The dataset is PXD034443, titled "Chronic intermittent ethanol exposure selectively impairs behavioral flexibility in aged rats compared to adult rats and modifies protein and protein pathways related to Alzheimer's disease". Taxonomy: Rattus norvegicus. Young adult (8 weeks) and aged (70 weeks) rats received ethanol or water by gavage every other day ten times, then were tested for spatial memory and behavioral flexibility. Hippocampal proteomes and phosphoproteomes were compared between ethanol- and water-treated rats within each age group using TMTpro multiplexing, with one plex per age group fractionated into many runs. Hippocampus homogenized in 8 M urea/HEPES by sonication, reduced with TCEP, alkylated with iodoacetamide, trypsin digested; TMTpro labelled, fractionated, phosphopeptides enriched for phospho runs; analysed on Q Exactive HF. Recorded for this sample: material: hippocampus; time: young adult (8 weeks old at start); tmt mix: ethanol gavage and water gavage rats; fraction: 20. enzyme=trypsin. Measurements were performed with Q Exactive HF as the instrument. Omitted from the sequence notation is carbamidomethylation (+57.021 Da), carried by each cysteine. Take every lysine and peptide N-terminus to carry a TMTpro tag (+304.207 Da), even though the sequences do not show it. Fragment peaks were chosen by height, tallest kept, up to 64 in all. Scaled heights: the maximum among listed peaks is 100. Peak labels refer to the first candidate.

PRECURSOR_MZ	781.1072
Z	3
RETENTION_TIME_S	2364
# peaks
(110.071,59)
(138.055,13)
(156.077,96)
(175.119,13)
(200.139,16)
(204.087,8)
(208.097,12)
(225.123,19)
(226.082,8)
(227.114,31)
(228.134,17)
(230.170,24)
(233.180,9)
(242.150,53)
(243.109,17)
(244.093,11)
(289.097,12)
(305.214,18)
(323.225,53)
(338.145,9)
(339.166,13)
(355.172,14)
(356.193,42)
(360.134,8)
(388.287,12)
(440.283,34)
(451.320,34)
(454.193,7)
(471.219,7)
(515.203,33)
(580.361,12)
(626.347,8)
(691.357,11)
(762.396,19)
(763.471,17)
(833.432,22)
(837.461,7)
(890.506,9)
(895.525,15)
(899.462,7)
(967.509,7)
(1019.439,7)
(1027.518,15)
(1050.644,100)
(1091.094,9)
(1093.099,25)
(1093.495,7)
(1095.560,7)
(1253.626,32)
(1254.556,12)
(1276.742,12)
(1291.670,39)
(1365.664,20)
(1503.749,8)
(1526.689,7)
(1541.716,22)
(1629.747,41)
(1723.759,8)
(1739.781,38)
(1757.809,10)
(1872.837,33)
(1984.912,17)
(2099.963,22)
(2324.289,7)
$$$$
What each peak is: y1 +K (451.320) | y2 +E (580.361) | y4 +EQ (837.461) | y8 (1291.670) | y10 +PD (1503.749) | b4 (1050.644) | b6 +PE (1276.742) | intact tag (305.214)
Best candidate: TKPDPEVEEQEK (high, 99%)
Mods: only the fixed ones
Calculated mass: 2340.2994 Da
Error: +0.1 ppm
Intensity explained: 17%
Cleavages seen: 6 of 11
Observed mass: 2340.300 Da
Residues the ladder does not order: T1-K2, P3-D4, P5-E6, V7-E8, E9-Q10